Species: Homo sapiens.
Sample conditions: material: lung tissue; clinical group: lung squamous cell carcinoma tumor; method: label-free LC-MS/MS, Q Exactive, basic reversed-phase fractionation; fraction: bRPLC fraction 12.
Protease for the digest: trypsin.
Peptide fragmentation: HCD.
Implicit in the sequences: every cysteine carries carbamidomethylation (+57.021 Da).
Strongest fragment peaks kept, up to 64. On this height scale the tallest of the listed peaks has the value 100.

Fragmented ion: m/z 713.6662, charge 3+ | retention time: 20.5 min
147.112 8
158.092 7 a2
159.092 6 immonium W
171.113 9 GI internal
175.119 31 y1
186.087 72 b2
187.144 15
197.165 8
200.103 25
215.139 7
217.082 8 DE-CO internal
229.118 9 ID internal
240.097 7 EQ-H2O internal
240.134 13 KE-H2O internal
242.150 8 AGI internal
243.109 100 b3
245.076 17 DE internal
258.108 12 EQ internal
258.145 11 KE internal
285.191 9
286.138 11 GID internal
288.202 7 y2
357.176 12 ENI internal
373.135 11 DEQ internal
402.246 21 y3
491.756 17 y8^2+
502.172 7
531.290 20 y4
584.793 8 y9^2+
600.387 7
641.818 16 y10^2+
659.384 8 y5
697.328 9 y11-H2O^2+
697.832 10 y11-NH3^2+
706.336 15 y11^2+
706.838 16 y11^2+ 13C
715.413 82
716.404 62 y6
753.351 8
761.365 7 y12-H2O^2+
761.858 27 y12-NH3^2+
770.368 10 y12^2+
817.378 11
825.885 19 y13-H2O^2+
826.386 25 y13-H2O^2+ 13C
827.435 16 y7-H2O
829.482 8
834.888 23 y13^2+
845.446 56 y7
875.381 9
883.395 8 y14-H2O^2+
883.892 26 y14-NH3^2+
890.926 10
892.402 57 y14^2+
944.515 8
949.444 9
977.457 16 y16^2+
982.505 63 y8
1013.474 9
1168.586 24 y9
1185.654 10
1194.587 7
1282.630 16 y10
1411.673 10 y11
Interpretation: [Carbamyl]-AAGIDEQENWHEGKENIR (99%)
Mods: carbamylation on the N-terminus | Chemical formula: C89H135N29O33 | Measured neutral mass: 2137.977 Da | Order not shown by the fragments: A1-A2